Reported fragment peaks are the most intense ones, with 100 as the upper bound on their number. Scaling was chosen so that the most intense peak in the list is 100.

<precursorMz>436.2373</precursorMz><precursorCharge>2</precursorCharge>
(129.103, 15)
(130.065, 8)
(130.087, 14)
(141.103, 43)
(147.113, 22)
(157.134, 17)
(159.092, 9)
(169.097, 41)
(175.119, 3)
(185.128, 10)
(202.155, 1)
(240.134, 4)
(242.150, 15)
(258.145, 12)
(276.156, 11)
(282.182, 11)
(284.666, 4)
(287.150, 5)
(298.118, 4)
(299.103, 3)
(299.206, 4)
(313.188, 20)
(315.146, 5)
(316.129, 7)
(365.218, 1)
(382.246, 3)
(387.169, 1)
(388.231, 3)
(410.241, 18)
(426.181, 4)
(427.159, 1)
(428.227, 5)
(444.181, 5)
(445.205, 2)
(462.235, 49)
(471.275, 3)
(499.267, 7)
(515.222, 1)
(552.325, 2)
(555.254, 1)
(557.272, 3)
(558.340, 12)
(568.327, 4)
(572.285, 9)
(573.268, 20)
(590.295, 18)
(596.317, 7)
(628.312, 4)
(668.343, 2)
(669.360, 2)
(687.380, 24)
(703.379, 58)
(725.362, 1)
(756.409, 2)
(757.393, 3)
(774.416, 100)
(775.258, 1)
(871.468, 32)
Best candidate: PALQWEK [near certain]
Modified residues: none
Formula: C41H62N10O11
Observed mass: 870.460 Da
Residues the ladder does not order: none
What each peak is:
| m/z | ion |
|---|---|
| 147.11 | y1 |
| 276.16 | y2 |
| 462.24 | y3 |
| 590.30 | y4 |
| 703.38 | y5 |
| 774.42 | y6 |
| 169.10 | b2 |
| 282.18 | b3 |
| 410.24 | b4 |
| 596.32 | b5 |
| 725.36 | b6 |
| 129.10 | y1-18 |
| 130.09 | y1-17 |
| 258.15 | y2-18 |
| 445.21 | y3-17 |
| 572.29 | y4-18 |
| 573.27 | y4-17 |
| 756.41 | y6-18 |
| 757.39 | y6-17 |
| 141.10 | a2 |
| 382.25 | a4 |
| 568.33 | a5 |
| 871.47 | precursor |
| 157.13 | internal-AL-28 |
| 185.13 | internal-AL |
| 242.15 | internal-LQ |
| 287.15 | internal-QW-28 |
| 298.12 | internal-WE-18 |
| 313.19 | internal-ALQ |
| 315.15 | internal-QW |
| 316.13 | internal-WE |
| 428.23 | internal-LQW |
| 499.27 | internal-ALQW |
| 557.27 | internal-LQWE |
| 159.09 | immonium W |

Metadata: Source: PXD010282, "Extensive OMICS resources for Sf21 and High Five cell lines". The study's record names Spodoptera frugiperda and Trichoplusia ni. The sample: strain: High Five; material: cells; extract: tryptic peptides, high pH reversed-phase prefractionated; method: MaxQuant Andromeda peak list, HCD FTMS. Digestion protease: trypsin. Fragment m/z values are singly charged equivalents where a charge could be assigned, and as recorded otherwise.